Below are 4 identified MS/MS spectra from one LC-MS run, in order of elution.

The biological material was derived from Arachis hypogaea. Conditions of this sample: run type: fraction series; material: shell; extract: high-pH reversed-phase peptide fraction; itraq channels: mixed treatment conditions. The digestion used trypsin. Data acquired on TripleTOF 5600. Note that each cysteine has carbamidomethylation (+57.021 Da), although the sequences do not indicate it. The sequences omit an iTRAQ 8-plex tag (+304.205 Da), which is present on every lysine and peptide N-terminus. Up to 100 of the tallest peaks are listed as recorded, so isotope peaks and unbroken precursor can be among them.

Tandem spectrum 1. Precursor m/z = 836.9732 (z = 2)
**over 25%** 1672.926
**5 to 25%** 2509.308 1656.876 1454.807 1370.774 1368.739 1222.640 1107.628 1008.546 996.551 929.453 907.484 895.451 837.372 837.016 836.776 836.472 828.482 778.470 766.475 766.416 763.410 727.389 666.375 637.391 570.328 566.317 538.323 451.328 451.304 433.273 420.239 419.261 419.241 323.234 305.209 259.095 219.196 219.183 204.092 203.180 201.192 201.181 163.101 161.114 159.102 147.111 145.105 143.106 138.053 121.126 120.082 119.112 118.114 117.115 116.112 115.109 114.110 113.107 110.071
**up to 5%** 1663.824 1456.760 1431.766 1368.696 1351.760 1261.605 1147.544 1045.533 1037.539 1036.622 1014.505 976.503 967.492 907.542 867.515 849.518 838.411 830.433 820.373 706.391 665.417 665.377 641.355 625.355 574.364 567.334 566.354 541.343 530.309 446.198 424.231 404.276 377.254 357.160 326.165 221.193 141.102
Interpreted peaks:
451.33: y1 +K
566.35: y2 +D
637.39: y3 +A
766.42: y4 +E
895.45: y5 +E
1008.55: y6 +L
1107.63: y7 +V
419.26: b1 +N
566.32: b2 +F
778.47: b4 +VL
1222.64: b8
538.32: a2
113.11: reporter ion
114.11: reporter ion
115.11: reporter ion
116.11: reporter ion
117.12: reporter ion
118.11: reporter ion
119.11: reporter ion
Call: NFVLEEADK
Certainty: 90%
Bonds covered: 8 of 8

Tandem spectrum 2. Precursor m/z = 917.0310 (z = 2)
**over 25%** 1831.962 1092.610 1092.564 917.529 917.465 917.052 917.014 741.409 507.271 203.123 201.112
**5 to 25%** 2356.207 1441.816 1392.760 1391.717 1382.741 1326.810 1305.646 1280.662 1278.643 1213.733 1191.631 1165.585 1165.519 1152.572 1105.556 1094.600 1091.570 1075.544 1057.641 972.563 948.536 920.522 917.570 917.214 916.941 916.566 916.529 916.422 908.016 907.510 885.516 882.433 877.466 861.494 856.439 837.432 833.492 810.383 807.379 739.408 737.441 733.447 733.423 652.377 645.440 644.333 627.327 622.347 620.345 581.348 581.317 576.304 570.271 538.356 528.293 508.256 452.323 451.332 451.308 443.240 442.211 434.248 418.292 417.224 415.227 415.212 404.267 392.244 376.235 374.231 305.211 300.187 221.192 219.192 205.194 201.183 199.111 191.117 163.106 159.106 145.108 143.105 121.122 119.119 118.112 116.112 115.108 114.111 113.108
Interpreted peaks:
885.52: y5
972.56: y6 +S
1213.73: y8 +LQ
1326.81: y9 +L
1441.82: y10 +D
392.24: b1 +S
507.27: b2 +D
620.35: b3 +L
733.45: b4 +L
861.49: b5 +Q
948.54: b6 +S
1382.74: b10
1105.56: b8-NH3
908.02: precursor-H2O(2+)
305.21: whole tag
113.11: reporter ion
114.11: reporter ion
115.11: reporter ion
116.11: reporter ion
118.11: reporter ion
119.12: reporter ion
121.12: reporter ion
Call: SDLLQSSSFLK
Certainty: 90%
Bonds covered: 7 of 10

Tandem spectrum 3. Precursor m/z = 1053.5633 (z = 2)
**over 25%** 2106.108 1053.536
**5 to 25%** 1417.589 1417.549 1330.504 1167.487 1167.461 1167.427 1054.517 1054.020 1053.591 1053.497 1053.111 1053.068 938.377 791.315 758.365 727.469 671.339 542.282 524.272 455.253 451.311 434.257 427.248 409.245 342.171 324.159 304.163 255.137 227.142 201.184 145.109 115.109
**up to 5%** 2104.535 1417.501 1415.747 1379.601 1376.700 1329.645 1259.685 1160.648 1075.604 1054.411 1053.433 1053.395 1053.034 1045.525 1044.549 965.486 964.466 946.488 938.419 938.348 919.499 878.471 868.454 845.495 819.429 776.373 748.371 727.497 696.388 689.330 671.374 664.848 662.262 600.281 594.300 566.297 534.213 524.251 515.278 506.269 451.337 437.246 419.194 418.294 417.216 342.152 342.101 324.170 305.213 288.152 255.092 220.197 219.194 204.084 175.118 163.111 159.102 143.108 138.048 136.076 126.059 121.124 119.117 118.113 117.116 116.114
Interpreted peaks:
175.12: y1 +R
727.47: y7
1259.69: y12
1415.75: y14 +GV
434.26: b1 +E
748.37: b4 +CPG
946.49: b6 +VV
1379.60: b10
671.37: y13-NH3(2+)
566.30: a2
1044.55: precursor-H2O(2+)
305.21: whole tag
115.11: reporter ion
116.11: reporter ion
117.12: reporter ion
118.11: reporter ion
119.12: reporter ion
Call: ECPGVVSCADILALAAR
Certainty: 90%
Bonds covered: 7 of 16

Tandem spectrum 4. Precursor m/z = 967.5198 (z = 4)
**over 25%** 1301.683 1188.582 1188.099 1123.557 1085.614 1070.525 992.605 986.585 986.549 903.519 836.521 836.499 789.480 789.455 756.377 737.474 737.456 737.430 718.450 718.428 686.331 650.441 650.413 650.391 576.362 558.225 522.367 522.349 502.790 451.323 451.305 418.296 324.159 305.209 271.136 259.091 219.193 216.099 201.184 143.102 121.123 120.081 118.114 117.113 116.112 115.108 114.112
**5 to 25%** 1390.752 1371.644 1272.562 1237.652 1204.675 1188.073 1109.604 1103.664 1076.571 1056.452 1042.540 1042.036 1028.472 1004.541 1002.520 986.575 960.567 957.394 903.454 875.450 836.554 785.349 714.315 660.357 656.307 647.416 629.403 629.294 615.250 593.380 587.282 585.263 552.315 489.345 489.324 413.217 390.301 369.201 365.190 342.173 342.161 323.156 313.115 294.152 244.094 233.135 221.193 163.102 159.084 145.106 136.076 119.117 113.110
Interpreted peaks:
451.32: y1 +K
522.35: y2 +A
650.41: y4 +GA
737.46: y5 +S
836.52: y6 +V
992.61: y8 +GV
418.30: b1 +L
576.36: b3 +AS
718.45: b5 +AA
789.48: b6 +A
903.52: b7 +N
1204.68: b10 +TVT
1390.75: b12 +DA
1042.04: b20(2+)
1123.56: b21(2+) +Y
1188.10: b22(2+) +E
660.36: y12-NH3(2+)
629.40: b4-H2O
986.55: b8-H2O
1085.61: b9-H2O
1301.68: b11-H2O
1004.54: b19-H2O(2+)
390.30: a1
216.10: ASG internal
244.09: GAD internal
136.08: immonium Y
113.11: reporter ion
114.11: reporter ion
115.11: reporter ion
116.11: reporter ion
117.11: reporter ion
118.11: reporter ion
119.12: reporter ion
1042.54: b20(2+) iso1
Call: LASAAANTVTDAAEAVGHAGYEVGADASGVVSGAAK
Certainty: 90%
Bonds covered: 16 of 35